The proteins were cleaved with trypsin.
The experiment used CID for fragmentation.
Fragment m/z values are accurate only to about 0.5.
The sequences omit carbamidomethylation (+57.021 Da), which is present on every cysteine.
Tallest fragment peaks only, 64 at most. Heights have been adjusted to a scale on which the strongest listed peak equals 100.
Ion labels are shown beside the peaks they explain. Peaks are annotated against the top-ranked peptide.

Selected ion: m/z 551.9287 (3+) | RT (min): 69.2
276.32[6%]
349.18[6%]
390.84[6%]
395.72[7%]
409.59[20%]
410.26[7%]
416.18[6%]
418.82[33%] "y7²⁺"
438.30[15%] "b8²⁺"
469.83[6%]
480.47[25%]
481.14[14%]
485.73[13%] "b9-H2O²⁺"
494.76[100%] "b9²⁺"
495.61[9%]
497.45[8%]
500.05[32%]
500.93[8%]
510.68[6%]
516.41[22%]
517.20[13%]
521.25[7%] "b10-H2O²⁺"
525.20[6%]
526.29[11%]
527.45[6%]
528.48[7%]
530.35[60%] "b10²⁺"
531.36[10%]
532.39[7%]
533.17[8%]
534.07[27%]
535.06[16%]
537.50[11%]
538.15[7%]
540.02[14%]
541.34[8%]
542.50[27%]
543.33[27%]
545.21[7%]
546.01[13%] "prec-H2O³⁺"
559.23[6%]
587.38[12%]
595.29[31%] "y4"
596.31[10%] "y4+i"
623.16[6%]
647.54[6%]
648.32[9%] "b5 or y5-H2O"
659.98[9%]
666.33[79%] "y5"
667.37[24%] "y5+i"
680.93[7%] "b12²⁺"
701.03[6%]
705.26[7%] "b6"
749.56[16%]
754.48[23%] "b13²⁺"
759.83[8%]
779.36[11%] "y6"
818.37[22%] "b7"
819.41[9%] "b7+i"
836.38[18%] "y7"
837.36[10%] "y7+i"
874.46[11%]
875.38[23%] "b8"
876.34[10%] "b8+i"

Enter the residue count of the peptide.
14 residues in total.

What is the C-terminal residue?
Lysine, symbol K.

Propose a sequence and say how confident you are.
YHMESGLGLADWFK
ID confidence: 99%
Runners-up: none

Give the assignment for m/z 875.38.
It is b8 at m/z 875.38: the first 8 residues (YHMESGLG), charge 1+.

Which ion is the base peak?
Peak at m/z 494.76, assigned b9²⁺: the first 9 residues (YHMESGLGL), charge 2+.